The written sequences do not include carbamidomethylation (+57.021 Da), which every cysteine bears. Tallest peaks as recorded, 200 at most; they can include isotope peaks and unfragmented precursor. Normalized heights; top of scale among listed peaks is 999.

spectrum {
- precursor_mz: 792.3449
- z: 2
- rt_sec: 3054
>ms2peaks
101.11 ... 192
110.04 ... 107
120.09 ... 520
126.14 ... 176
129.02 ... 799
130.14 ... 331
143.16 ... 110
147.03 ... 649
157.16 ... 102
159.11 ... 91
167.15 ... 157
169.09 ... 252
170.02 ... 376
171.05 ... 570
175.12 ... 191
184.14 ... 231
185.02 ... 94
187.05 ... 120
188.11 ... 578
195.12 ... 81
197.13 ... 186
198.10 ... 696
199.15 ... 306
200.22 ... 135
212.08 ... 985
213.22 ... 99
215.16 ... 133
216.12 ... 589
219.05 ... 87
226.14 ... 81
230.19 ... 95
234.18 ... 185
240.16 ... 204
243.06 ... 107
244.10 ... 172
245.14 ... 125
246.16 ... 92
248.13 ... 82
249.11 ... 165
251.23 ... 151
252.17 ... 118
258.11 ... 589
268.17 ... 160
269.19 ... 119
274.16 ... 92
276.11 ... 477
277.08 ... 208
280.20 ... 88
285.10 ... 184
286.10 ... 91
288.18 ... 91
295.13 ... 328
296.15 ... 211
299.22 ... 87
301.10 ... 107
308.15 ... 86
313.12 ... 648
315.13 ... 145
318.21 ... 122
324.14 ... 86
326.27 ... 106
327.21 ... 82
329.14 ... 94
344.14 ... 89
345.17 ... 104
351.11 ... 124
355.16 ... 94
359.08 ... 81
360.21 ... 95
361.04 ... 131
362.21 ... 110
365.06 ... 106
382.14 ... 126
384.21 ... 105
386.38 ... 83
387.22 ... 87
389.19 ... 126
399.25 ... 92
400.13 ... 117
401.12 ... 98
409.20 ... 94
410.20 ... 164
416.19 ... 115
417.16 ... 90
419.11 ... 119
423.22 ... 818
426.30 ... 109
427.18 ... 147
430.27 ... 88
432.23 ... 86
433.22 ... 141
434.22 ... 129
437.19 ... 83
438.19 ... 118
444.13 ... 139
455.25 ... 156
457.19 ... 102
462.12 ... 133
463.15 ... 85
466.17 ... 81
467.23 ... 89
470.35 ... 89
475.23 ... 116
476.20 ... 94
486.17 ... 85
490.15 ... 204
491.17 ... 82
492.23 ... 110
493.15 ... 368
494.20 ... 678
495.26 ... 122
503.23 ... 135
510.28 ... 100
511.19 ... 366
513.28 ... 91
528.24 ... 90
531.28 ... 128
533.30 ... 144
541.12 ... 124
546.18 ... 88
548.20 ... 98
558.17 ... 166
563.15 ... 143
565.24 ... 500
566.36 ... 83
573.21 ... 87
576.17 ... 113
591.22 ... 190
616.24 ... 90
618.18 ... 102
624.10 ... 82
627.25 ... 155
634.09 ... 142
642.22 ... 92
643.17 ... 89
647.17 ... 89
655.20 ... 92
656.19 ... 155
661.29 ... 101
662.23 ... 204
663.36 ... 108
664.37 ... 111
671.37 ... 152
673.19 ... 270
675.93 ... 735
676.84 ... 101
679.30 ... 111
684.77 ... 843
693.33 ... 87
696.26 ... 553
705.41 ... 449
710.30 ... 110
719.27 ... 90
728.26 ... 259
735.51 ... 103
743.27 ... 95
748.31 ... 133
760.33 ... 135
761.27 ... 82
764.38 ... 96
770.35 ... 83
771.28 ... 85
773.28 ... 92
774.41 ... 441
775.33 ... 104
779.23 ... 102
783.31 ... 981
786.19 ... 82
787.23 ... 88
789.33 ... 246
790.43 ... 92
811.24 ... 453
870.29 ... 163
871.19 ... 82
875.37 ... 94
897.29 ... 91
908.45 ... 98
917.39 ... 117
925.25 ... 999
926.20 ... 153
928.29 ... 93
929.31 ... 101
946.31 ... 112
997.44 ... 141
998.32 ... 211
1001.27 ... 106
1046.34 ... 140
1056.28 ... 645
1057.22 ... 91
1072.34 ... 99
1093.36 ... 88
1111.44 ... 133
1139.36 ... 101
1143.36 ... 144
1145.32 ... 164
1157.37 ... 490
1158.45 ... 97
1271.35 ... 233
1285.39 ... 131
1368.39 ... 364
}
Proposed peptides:
#1 QSPNTMNDMAAFEK, probability 99%
Modifications: none
Molecular formula: C65H102N18O24S2
Precursor mass error: -0.2 ppm
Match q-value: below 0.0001
Neutral mass: 1582.675 Da
Order not fixed by the main ion series: Q1-S2
Fragment ions: 147.03: y1, 276.11: y2, 423.22: y3, 494.20: y4, 565.24: y5, 696.26: y6, 811.24: y7, 925.25: y8, 1056.28: y9, 1157.37: y10, 1368.39: y12, 684.77: y12^2, 216.12: b2, 313.12: b3, 427.18: b4, 528.24: b5, 773.28: b7, 129.02: y1-H2O, 548.20: y5-NH3, 679.30: y6-NH3, 198.10: b2-H2O, 295.13: b3-H2O, 410.20: b4-NH3, 511.19: b5-NH3, 642.22: b6-NH3, 870.29: b8-H2O, 1072.34: b10-H2O, 1143.36: b11-H2O, 188.11: a2, 285.10: a3, 783.31: precursor-H2O^2, 120.09: F immonium, 495.26: y4 isotope, 566.36: y5 isotope, 871.19: b8-H2O isotope, 926.20: y8 isotope, 1057.22: y9 isotope, 1158.45: y10 isotope

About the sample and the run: This one is from Salmonella phage SPN3US. Sample conditions: material: cells; medium: M9CA medium with glucose. The sample was digested using trypsin. Instrument for these spectra: Orbitrap Fusion Lumos. The fragment scans are low resolution (about ±0.5 m/z).